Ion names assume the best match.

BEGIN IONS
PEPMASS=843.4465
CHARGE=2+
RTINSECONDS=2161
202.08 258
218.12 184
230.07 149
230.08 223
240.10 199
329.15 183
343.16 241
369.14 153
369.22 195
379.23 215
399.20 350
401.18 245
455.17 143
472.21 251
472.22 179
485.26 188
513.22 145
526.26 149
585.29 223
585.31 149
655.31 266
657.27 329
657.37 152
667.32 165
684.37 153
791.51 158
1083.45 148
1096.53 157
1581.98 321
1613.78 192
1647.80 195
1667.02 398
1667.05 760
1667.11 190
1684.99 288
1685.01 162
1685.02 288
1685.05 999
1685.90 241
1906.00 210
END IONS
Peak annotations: 218.12: y2, 230.08: b2, 343.16: b3, 472.21: b4, 585.29: b5, 684.37: b6, 329.15: y3-NH3, 455.17: b4-NH3, 667.32: b6-NH3, 1096.53: b11-H2O, 202.08: a2, 1685.90: parent
Peptide: NDIELVSNSAALIQQA
P(correct): 0.90
Modifications: none
Chemical formula: C71H120N20O27
Calculated mass: 1684.8632 Da
Precursor error: +9.1 ppm
Matched intensity: 25%
Bond coverage: 6 of 15
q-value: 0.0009
From protein: Large ribosomal subunit protein uL6 (RPL9, P32969)
Species: Homo sapiens
Stretches of unproven order: N1-D2, S7-Q14, Q15-A16

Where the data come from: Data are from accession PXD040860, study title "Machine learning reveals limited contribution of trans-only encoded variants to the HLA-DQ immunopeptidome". Species sampled: Homo sapiens. Recorded for this sample: run type: fraction series; strain: IHW09063; material: HLA-homozygous B lymphoblastoid cells; medium: RPMI with 15% fetal bovine serum and sodium pyruvate; extract: HLA-DQ-bound peptides (SPVL3 antibody affinity eluate); fraction: RP-HPLC fraction 23. Was there a digestion step? No, the peptides were measured without protease treatment. Instrument | TripleTOF 5600.